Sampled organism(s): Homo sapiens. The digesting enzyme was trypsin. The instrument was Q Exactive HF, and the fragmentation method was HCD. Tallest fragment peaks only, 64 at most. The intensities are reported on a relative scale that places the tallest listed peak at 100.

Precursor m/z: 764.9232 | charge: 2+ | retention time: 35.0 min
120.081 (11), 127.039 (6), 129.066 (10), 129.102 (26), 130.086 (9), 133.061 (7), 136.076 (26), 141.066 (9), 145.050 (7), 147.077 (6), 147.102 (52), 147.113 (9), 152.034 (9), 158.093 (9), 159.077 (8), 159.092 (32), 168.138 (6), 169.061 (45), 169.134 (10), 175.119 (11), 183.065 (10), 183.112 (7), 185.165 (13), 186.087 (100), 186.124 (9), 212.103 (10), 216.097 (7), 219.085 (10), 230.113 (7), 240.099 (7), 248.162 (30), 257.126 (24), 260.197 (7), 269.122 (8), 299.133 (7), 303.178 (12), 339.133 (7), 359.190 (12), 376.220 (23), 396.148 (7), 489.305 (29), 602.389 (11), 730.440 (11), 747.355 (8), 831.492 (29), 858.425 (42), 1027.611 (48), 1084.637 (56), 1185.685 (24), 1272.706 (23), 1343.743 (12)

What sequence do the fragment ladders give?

For the precursor at m/z 764.9232 in charge state 2+, the neutral mass is 1527.832 Da.

y ions in order from the C-terminus, measured from water plus a proton (19.018):
y1 147.113: +128.095 = K
y2 248.162: +101.049 = T
y3 376.220: +128.058 = Q
y4 489.305: +113.085 = L/I
y5 602.389: +113.084 = L/I
y6 730.440: +128.051 = Q
y7 831.492: +101.052 = T
y9 1027.611: +196.119 = possibly P + V (order not shown)
y10 1084.637: +57.026 = G
y11 1185.685: +101.048 = T
y12 1272.706: +87.021 = S
y13 1343.743: +71.037 = A
Step from the final y ion to the whole peptide (MH+): 185.10 = possibly A + N, or G + Q (order not shown)

b ladder (N-terminus first), start = proton (1.007):
b2 186.087: +185.080 = possibly A + N, or G + Q (order not shown)
b3 257.126: +71.039 = A

So far the sequence reads <gap 185.080>ASTG<gap 196.119>TQLLQTK, with masses in place of the unread parts. Mass does not tell L from I, so L stands for either.

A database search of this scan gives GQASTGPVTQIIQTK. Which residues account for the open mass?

Gap 185.080 -> GQ (185.080)
Gap 196.119 -> PV (196.121)
The whole peptide comes to 1527.826 Da, against 1527.832 measured.

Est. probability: 99%
Peak annotations: y1-H2O 129.102 | y1-NH3 130.086 | int AS-H2O 141.066 | y1 147.113 | a2 158.093 | int AS 159.077 | b2-NH3 169.061 | b2 186.087 | int TQ-H2O 212.103 | int TQ 230.113 | b3-NH3 240.099 | y2 248.162 | b3 257.126 | y3-NH3 359.190 | y3 376.220 | y4 489.305 | y5 602.389 | y6 730.440 | y7 831.492 | y9 1027.611 | y10 1084.637 | y11 1185.685 | y12 1272.706 | y13 1343.743